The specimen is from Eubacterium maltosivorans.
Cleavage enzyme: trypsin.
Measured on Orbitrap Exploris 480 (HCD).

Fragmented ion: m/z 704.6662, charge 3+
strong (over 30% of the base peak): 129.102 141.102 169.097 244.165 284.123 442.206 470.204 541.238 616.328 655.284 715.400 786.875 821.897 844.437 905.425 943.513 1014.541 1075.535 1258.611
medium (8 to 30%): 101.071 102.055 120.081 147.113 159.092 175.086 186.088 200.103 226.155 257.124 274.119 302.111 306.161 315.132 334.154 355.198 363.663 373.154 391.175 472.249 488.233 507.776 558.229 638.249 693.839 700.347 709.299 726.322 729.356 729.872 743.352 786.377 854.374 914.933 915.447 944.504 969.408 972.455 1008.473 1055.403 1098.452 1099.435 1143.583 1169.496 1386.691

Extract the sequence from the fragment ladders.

A neutral mass of 2110.977 Da follows from the precursor at m/z 704.6662 with charge 3+.

We read the y series from the C-terminus, starting from water plus a proton (19.018):
y1 147.113: +128.095 = K
y2 244.165: +97.052 = P
y4 488.233: +244.068 = a gap that may be D + E (this step gives no order)
y5 616.328: +128.095 = K
y6 715.400: +99.072 = V
y7 844.437: +129.037 = E
y8 943.513: +99.076 = V
y9 1014.541: +71.028 = A
y10 1143.583: +129.042 = E
y11 1258.611: +115.028 = D
Difference between MH+ and the last y ion: 853.37 = residues not identified by this step

b series, read from the N-terminus, beginning at a proton (1.007):
b2 169.097: +168.090 = a gap that may be A + P (this step gives no order)
b3 284.123: +115.026 = D
b4 470.204: +186.081 = W
b5 541.238: +71.034 = A
b6 655.284: +114.046 = N
b7 726.322: +71.038 = A
b8 854.374: +128.052 = Q
b9 969.408: +115.034 = D
b10 1098.452: +129.044 = E
b11 1169.496: +71.044 = A

What the steps support is (168.090 Da)DWANAQDEAVEVK(244.068 Da)PK; they leave the rest open.

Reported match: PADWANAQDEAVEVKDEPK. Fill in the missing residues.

PA accounts for the 168.090 gap (calc. 168.090).
DE accounts for the 244.068 gap (calc. 244.070).
Total: 2110.981 Da calculated, 2110.977 Da from the precursor.

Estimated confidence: 99%
Annotation:
m/z 101.07: imm(Q)
m/z 102.06: imm(E)
m/z 129.10: y1-H2O
m/z 141.10: a2
m/z 147.11: y1
m/z 159.09: imm(W)
m/z 169.10: b2
m/z 186.09: int AN
m/z 200.10: int AQ
m/z 226.16: y2-H2O
m/z 244.17: y2
m/z 257.12: int ANA
m/z 274.12: int DW-CO
m/z 284.12: b3
m/z 302.11: int DW
m/z 315.13: int AQD
m/z 355.20: y3-H2O
m/z 442.21: a4
m/z 470.20: b4
m/z 472.25: y8²⁺
m/z 488.23: y4
m/z 507.78: y9²⁺
m/z 541.24: b5
m/z 616.33: y5
m/z 638.25: b6-NH3
m/z 655.28: b6
m/z 693.84: y12²⁺
m/z 709.30: b7-NH3
m/z 715.40: y6
m/z 726.32: b7
m/z 729.36: y13²⁺
m/z 786.38: y14²⁺
m/z 786.88: y14²⁺ 13C
m/z 821.90: y15²⁺
m/z 844.44: y7
m/z 854.37: b8
m/z 914.93: y16²⁺
m/z 943.51: y8
m/z 969.41: b9
m/z 972.46: y17²⁺
m/z 1014.54: y9
m/z 1098.45: b10
m/z 1143.58: y10
m/z 1169.50: b11
m/z 1258.61: y11
m/z 1386.69: y12